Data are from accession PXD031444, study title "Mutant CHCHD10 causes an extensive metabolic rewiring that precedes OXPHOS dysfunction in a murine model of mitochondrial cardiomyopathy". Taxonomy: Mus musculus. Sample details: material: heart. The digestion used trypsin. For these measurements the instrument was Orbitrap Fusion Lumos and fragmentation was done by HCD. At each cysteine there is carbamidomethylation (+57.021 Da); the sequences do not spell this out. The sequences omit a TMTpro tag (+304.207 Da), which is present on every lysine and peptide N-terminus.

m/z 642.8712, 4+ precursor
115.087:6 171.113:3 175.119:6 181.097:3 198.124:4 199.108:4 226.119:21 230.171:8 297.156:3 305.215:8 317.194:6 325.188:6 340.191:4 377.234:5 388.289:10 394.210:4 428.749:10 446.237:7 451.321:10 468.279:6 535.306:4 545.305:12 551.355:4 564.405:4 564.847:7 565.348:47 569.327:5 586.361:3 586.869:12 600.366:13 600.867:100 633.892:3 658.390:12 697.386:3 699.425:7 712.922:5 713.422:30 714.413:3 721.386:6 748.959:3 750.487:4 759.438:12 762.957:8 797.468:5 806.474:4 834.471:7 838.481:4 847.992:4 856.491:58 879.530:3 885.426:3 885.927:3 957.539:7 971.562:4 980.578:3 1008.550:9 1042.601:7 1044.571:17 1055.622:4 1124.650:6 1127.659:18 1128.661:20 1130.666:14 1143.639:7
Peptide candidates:
1. YTQKAPQVSTPTLVEAAR: confident
Calculated mass: 2567.4568 Da
Precursor error: -0.4 ppm
Bonds covered: 15 of 17
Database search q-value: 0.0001
From protein: Albumin (Alb, P07724)
Precursor neutral mass: 2567.456 Da
Stretches of unproven order: P6-Q7
Interpreted peaks:
m/z 175.12: y1 +R
m/z 317.19: y3 +AA
m/z 446.24: y4 +E
m/z 545.31: y5 +V
m/z 658.39: y6 +L
m/z 759.44: y7 +T
m/z 856.49: y8 +P
m/z 428.75: y8²⁺
m/z 957.54: y9 +T
m/z 1044.57: y10 +S
m/z 1143.64: y11 +V
m/z 468.28: b1 +Y
m/z 569.33: b2 +T
m/z 697.39: b3 +Q
m/z 565.35: b4²⁺ +K
m/z 600.87: b5²⁺ +A
m/z 713.42: b7²⁺ +PQ
m/z 762.96: b8²⁺ +V
m/z 806.47: b9²⁺ +S
m/z 838.48: y8-H2O
m/z 797.47: b9-H2O²⁺
m/z 847.99: b10-H2O²⁺
m/z 171.11: int(TP-CO)
m/z 181.10: int(TP-H2O)
m/z 198.12: int(PQ-CO)
m/z 199.11: int(TP)
m/z 226.12: int(PQ)
m/z 297.16: int(APQ)
m/z 325.19: int(PQV)
m/z 305.22: tag ion